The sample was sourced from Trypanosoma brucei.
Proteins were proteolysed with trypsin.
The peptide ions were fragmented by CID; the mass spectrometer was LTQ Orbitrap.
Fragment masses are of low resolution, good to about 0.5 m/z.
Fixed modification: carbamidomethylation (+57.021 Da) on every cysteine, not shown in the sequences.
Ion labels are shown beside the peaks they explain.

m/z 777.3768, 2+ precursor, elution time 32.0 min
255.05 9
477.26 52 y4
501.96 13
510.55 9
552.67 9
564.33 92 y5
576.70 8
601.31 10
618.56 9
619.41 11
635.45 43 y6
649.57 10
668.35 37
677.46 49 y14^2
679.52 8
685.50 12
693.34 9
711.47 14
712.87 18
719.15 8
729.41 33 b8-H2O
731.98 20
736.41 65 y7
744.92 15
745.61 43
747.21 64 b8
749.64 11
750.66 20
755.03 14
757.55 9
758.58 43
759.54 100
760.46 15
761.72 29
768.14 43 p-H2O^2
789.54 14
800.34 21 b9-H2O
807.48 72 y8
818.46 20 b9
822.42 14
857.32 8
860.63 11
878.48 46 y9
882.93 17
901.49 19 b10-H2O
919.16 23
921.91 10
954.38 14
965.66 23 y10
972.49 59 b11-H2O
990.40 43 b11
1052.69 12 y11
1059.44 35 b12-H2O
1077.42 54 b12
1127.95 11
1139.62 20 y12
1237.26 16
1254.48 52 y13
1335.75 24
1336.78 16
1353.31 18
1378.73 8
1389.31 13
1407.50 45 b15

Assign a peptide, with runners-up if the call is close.
TVVDSSSAATASCVAK, almost certain

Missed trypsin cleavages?
No missed cleavages.

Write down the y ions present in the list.
y4, y5, y6, y7, y8, y9, y10, y11, y12, y13 and y14.